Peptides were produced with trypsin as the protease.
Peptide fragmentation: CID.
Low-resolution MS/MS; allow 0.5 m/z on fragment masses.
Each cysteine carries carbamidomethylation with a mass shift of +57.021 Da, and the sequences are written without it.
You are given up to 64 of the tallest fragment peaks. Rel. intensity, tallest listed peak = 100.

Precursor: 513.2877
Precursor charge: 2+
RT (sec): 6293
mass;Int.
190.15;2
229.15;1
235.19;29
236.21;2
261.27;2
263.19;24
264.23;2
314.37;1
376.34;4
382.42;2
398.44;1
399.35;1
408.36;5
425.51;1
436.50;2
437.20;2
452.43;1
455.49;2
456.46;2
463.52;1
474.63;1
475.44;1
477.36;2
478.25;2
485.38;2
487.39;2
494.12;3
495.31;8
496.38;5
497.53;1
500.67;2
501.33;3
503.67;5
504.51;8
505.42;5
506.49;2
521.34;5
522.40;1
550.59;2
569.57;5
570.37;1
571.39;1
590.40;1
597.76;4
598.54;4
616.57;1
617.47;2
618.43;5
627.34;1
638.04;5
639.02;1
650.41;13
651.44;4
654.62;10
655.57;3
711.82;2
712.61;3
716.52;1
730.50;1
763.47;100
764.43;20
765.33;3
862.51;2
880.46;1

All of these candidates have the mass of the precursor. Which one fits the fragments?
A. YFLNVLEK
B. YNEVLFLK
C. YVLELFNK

Option C.

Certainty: 99%
Labelled peaks:
a2 235.19
b2 263.19
b3 376.34
y6^2 382.42
y3 408.36
a4 477.36
y4 521.34
y4+i 522.40
b5 618.43
y5 650.41
y5+i 651.44
y6 763.47
y6+i 764.43